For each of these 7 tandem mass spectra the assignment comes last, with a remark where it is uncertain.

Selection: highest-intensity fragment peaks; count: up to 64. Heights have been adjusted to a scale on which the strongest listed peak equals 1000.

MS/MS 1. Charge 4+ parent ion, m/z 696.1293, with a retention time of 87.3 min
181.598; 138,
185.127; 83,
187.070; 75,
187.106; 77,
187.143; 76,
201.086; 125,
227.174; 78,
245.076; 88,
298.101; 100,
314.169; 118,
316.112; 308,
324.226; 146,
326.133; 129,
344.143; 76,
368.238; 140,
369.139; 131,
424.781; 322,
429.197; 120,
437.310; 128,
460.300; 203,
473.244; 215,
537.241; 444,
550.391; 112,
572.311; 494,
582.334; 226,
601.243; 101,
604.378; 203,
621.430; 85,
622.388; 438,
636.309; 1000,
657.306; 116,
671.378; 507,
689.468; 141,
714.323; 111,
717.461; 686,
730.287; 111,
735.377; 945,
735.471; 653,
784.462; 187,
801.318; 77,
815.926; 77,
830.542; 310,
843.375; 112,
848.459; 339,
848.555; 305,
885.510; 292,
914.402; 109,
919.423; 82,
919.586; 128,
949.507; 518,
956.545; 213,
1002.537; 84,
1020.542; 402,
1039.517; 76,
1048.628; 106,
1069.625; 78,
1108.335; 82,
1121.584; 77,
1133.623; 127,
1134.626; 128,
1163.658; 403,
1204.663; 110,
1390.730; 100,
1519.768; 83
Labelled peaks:
| m/z | ion |
|---|---|
| 185.127 | IA internal |
| 187.070 | EG internal |
| 201.086 | AE internal |
| 227.174 | LL internal |
| 245.076 | ED internal |
| 298.101 | AED-H2O internal |
| 314.169 | IAE internal |
| 316.112 | AED internal |
| 324.226 | PLL internal |
| 326.133 | EDV-H2O internal |
| 344.143 | EDV internal |
| 368.238 | b7++ |
| 424.781 | b8++ |
| 429.197 | IAED internal |
| 437.310 | PLLI internal |
| 460.300 | b9++ |
| 473.244 | y4-CH4SO+ |
| 537.241 | y4+ |
| 550.391 | PLLII internal |
| 572.311 | y5-CH4SO+ |
| 582.334 | b11++ |
| 604.378 | b6-H2O+ |
| 621.430 | PLLIIA internal |
| 622.388 | b6+ |
| 636.309 | y5+ |
| 671.378 | y6-CH4SO+ |
| 717.461 | b7-H2O+ |
| 735.377 | y6+ |
| 735.471 | b7+ |
| 784.462 | y7-CH4SO+ |
| 815.926 | b16-H2O++ |
| 830.542 | b8-H2O+ |
| 848.459 | y7+ |
| 848.555 | b8+ |
| 885.510 | y8-CH4SO+ |
| 919.586 | b9+ |
| 949.507 | y8+ |
| 956.545 | y9-CH4SO+ |
| 1002.537 | y9-H2O+ |
| 1020.542 | y9+ |
| 1048.628 | b10+ |
| 1069.625 | y10-CH4SO+ |
| 1133.623 | y10+ |
| 1134.626 | y10+ isotope |
| 1163.658 | b11+ |
| 1204.663 | y11+ |
| 1390.730 | y13+ |
| 1519.768 | y14+ |
Candidate: [Acetyl]-AGKPLLIIAEDVEGEALATLVVNTM[Oxidation]R (0.65); or other (0.35)

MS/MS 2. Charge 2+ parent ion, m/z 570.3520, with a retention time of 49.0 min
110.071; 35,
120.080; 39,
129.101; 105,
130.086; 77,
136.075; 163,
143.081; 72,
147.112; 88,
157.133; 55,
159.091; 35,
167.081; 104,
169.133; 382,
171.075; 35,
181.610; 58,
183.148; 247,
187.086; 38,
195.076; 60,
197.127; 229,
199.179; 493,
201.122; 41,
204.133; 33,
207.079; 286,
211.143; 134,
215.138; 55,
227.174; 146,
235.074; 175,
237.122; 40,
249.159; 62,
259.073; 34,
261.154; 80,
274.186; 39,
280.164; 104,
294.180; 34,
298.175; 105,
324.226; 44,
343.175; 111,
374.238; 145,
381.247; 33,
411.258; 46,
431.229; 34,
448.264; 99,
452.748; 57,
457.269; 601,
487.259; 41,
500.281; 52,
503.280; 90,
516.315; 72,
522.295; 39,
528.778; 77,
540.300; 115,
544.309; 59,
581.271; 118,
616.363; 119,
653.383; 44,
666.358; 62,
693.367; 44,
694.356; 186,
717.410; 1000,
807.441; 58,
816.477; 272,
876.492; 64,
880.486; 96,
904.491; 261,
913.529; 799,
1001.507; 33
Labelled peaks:
| m/z | ion |
|---|---|
| 129.101 | y1-H2O+ |
| 130.086 | y1-NH3+ |
| 147.112 | y1+ |
| 169.133 | PV-CO internal |
| 183.148 | IP-CO internal |
| 197.127 | PV internal |
| 199.179 | a2+ |
| 201.122 | VT internal |
| 204.133 | y2+ |
| 211.143 | IP internal |
| 215.138 | TL internal |
| 227.174 | b2+ |
| 261.154 | y3+ |
| 280.164 | PVT-H2O internal |
| 298.175 | PVT internal |
| 324.226 | b3+ |
| 374.238 | y4+ |
| 411.258 | IPVT internal |
| 448.264 | y9-H2O++ |
| 457.269 | y9++ |
| 503.280 | y5+ |
| 540.300 | PVTLE internal |
| 616.363 | y6+ |
| 653.383 | PVTLEL internal |
| 717.410 | y7+ |
| 816.477 | y8+ |
| 913.529 | y9+ |
Candidate: IIPVTLELGGK (0.99)
Calculated monoisotopic mass: 1138.6962 Da

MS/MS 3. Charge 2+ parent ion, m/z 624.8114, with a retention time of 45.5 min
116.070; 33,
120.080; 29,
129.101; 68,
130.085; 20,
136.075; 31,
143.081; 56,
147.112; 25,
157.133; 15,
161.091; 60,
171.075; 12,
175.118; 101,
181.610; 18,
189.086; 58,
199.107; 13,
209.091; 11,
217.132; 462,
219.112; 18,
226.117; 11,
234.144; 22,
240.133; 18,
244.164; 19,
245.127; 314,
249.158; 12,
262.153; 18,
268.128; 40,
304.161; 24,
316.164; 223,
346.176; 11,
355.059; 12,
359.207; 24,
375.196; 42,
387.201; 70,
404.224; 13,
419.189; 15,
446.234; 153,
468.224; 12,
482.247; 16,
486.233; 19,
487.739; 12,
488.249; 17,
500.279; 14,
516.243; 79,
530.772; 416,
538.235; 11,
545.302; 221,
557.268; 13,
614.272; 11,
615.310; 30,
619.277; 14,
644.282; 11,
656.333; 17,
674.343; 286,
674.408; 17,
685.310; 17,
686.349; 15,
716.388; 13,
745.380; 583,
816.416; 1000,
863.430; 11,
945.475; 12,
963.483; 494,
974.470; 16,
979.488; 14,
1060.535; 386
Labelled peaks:
| m/z | ion |
|---|---|
| 120.080 | immonium F |
| 143.081 | AA internal |
| 161.091 | a2+ |
| 171.075 | b2-H2O+ |
| 175.118 | y1+ |
| 189.086 | b2+ |
| 199.107 | TP internal |
| 217.132 | PF-CO internal |
| 219.112 | FA internal |
| 245.127 | PF internal |
| 268.128 | b3-H2O+ |
| 304.161 | y2+ |
| 316.164 | PFA internal |
| 346.176 | TPF internal |
| 375.196 | y3+ |
| 387.201 | PFAA internal |
| 419.189 | FAAQ[Deamidated] internal |
| 446.234 | y4+ |
| 482.247 | y9++ |
| 486.233 | b5-H2O+ |
| 516.243 | PFAAQ[Deamidated] internal |
| 530.772 | y10++ |
| 545.302 | y5+ |
| 557.268 | b6-H2O+ |
| 615.310 | PFAAQ[Deamidated]V internal |
| 656.333 | y6-H2O+ |
| 674.343 | y6+ |
| 745.380 | y7+ |
| 816.416 | y8+ |
| 963.483 | y9+ |
| 1060.535 | y10+ |
Candidate: STPFAAQ[Deamidated]VAAER (0.99)
Calculated monoisotopic mass: 1247.6146 Da

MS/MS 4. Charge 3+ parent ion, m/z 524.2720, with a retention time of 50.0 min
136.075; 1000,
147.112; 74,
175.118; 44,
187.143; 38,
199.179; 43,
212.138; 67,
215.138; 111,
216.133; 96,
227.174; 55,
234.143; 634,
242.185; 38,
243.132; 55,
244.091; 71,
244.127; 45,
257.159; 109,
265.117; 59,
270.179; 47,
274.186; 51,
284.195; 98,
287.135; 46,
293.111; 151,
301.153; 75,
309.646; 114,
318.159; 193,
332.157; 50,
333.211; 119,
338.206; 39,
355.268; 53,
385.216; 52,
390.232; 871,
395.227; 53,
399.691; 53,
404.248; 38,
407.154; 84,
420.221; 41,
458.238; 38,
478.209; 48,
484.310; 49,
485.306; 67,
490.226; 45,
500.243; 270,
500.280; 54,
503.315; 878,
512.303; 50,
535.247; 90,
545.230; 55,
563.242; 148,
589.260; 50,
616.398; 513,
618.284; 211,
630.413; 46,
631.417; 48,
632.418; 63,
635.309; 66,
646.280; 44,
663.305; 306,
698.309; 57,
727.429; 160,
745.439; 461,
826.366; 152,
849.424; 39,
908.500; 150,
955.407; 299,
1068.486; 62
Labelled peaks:
| m/z | ion |
|---|---|
| 136.075 | immonium Y |
| 147.112 | y1+ |
| 199.179 | IL-CO internal |
| 215.138 | EI-CO internal |
| 216.133 | y2-H2O+ |
| 227.174 | IL internal |
| 234.143 | y2+ |
| 243.132 | EI internal |
| 244.091 | QD internal |
| 244.127 | GVS internal |
| 257.159 | b2+ |
| 265.117 | YE-CO internal |
| 270.179 | LGV internal |
| 284.195 | ILG internal |
| 293.111 | YE internal |
| 332.157 | b5++ |
| 333.211 | y3+ |
| 385.216 | b3+ |
| 390.232 | y4+ |
| 407.154 | QDY internal |
| 478.209 | b7++ |
| 485.306 | y5-H2O+ |
| 500.243 | b4+ |
| 503.315 | y5+ |
| 616.398 | y6+ |
| 635.309 | a5+ |
| 646.280 | b5-NH3+ |
| 663.305 | b5+ |
| 727.429 | y7-H2O+ |
| 745.439 | y7+ |
| 826.366 | b6+ |
| 908.500 | y8+ |
| 955.407 | b7+ |
| 1068.486 | b8+ |
Candidate: AK[Carbamidomethyl]QDYYEILGVSK (0.55); or [Carbamidomethyl]-AKQDYYEILGVSK (0.20); or other (0.25)

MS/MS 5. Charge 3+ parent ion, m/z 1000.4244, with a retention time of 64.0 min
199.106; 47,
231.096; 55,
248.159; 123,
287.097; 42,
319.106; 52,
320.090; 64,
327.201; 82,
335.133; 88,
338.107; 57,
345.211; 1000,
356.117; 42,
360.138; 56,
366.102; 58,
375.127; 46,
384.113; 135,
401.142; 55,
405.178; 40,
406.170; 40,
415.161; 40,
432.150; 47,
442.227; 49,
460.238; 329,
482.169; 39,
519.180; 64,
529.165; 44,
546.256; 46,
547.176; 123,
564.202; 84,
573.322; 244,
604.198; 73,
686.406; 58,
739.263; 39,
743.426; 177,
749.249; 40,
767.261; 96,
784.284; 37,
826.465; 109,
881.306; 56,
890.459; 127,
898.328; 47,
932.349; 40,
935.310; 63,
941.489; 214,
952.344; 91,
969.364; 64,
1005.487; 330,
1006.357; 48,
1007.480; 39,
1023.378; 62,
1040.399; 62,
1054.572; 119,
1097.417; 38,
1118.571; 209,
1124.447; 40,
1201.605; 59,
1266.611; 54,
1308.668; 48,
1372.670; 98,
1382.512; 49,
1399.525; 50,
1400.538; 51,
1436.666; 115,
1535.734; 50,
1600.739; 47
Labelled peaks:
| m/z | ion |
|---|---|
| 199.106 | PT internal |
| 231.096 | TE internal |
| 248.159 | y2+ |
| 287.097 | DGN internal |
| 320.090 | DM[Oxidation]G internal |
| 327.201 | y3-H2O+ |
| 335.133 | GNY internal |
| 345.211 | y3+ |
| 360.138 | TEE internal |
| 442.227 | y4-H2O+ |
| 460.238 | y4+ |
| 573.322 | y5+ |
| 686.406 | y6+ |
| 743.426 | y7+ |
| 826.465 | y8-CH4SO+ |
| 890.459 | y8+ |
| 941.489 | y9-CH4SO+ |
| 1005.487 | y9+ |
| 1054.572 | y10-CH4SO+ |
| 1118.571 | y10+ |
Candidate: AGDGNYGYN[Deamidated]AATEEYGNMIDM[Oxidation]GILDPTK with an M+2 precursor (0.45); or AGDGNYGYNAATEEYGN[Deamidated]MIDM[Oxidation]GILDPTK with an M+2 precursor (0.30); or AGDGN[Deamidated]YGYNAATEEYGNMIDM[Oxidation]GILDPTK with an M+2 precursor (0.10)

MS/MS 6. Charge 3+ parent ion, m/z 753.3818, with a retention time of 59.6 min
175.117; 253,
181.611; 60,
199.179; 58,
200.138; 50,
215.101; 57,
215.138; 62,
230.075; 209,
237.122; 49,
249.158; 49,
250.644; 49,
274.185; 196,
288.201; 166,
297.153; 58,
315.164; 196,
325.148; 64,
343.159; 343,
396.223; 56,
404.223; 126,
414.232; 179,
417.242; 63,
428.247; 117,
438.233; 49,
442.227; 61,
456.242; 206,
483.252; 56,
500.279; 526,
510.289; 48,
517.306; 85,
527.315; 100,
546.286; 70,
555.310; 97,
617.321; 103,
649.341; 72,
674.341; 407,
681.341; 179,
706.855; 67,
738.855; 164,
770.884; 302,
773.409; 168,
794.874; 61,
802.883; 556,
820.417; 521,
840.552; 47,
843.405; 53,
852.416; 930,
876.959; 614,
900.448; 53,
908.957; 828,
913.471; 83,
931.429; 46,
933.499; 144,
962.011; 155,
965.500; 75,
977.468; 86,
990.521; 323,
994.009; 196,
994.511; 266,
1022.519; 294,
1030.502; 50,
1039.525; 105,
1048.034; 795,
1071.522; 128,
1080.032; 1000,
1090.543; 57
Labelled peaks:
| m/z | ion |
|---|---|
| 175.117 | y1+ |
| 215.101 | b2+ |
| 230.075 | N[Deamidated]GG internal |
| 288.201 | y2+ |
| 343.159 | VQD internal |
| 414.232 | a5+ |
| 417.242 | y3+ |
| 442.227 | b5+ |
| 456.242 | LVQD internal |
| 527.315 | a6+ |
| 546.286 | y4+ |
| 555.310 | b6+ |
| 617.321 | y5+ |
| 649.341 | y12-CH4SO++ |
| 674.341 | y6+ |
| 681.341 | y12++ |
| 706.855 | y13-CH4SO++ |
| 738.855 | y13++ |
| 770.884 | y14-CH4SO++ |
| 773.409 | y7+ |
| 802.883 | y14++ |
| 820.417 | y15-CH4SO++ |
| 843.405 | y15-H2O++ |
| 852.416 | y15++ |
| 876.959 | y16-CH4SO++ |
| 900.448 | y16-NH3++ |
| 908.957 | y16++ |
| 913.471 | y9-CH4SO+ |
| 933.499 | y17-CH4SO++ |
| 962.011 | y18-CH4SO++ |
| 965.500 | y17++ |
| 977.468 | y9+ |
| 990.521 | y19-CH4SO++ |
| 994.009 | y18++ |
| 994.511 | y18++ isotope |
| 1022.519 | y19++ |
| 1048.034 | y20-CH4SO++ |
| 1071.522 | y20-NH3++ |
| 1080.032 | y20++ |
| 1090.543 | y10+ |
Candidate: VN[Deamidated]GGLLVQDRDLGM[Oxidation]VGAEELR (0.99)
Calculated monoisotopic mass: 2257.1372 Da

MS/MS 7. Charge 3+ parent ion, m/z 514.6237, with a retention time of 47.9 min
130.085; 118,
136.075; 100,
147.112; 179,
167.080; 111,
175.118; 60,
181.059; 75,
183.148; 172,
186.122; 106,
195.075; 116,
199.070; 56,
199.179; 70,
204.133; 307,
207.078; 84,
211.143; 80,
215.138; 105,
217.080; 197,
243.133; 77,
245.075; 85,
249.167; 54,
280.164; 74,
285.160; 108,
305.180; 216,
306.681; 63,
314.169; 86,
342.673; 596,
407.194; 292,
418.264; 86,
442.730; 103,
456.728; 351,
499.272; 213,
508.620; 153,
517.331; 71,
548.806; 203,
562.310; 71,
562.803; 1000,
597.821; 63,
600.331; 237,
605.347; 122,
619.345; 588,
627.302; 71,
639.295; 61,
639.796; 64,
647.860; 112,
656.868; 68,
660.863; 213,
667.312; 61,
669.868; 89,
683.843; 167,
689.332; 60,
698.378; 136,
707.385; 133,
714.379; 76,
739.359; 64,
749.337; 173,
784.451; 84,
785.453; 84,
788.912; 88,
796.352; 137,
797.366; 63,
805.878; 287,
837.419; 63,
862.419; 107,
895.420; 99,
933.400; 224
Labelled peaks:
| m/z | ion |
|---|---|
| 130.085 | y1-NH3+ |
| 147.112 | y1+ |
| 186.122 | y2-H2O+ |
| 204.133 | y2+ |
| 215.138 | LT internal |
| 217.080 | DE-CO internal |
| 245.075 | DE internal |
| 285.160 | b4++ |
| 305.180 | y3+ |
| 342.673 | b5++ |
| 407.194 | b6++ |
| 418.264 | y4+ |
| 456.728 | b7++ |
| 508.620 | precursor-H2O+++ |
| 517.331 | y5+ |
| 562.803 | b9++ |
| 619.345 | b10++ |
| 660.863 | b11-H2O++ |
| 667.312 | b5-NH3+ |
| 669.868 | b11++ |
| 698.378 | b12++ |
| 796.352 | b6-NH3+ |
| 895.420 | b7-NH3+ |
Candidate: [Formyl]-IRRDDEVIVLTGK (0.75); or other (0.25)

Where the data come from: Digested with trypsin. Fragmentation was carried out by HCD, with Orbitrap Fusion Lumos as the instrument.